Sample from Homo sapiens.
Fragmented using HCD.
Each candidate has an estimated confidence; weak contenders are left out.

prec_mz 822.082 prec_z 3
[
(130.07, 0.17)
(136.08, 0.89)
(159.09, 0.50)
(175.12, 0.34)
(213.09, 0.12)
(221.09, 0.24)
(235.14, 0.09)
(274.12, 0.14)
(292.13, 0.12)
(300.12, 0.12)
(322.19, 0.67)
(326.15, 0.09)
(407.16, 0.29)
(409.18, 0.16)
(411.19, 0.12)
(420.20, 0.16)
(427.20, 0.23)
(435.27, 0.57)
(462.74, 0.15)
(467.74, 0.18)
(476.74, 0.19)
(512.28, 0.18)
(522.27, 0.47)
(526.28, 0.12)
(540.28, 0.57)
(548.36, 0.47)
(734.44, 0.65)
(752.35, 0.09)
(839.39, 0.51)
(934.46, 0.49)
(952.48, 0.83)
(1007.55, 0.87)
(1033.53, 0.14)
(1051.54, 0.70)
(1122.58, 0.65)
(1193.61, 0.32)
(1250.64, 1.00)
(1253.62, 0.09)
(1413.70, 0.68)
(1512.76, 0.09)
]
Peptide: TSHTLPDSLVYGADWSWLLFR 0.99
Formula: C116H166N28O32; Matched intensity: 96%; Backbone bonds with an ion: 16 of 20; Protein match: Diphthine methyltransferase (DPH7, Q9BTV6); Location: 326-346; Species: Homo sapiens
Matched peaks:
1250.64	y10
136.08	imm. Y
1007.55	y7
952.48	b9
1051.54	b10
1413.70	y11
322.19	y2
734.44	y5
1122.58	y8
435.27	y3
540.28	b5
839.39	b8
159.09	imm. W
934.46	b9-H2O
548.36	y4
522.27	b5-H2O
175.12	y1
1193.61	y9
407.16	int. YGAD
221.09	int. YG
427.20	b4
476.74	b9++
467.74	b9-H2O++
420.20	b8++
409.18	b4-H2O
1033.53	b10-H2O
274.12	int. WS
300.12	int. PDS
292.13	int. YGA
411.19	b8-H2O++
213.09	int. PD
526.28	b10++
1253.62	b12-H2O
1512.76	y12
326.15	b3
752.35	b7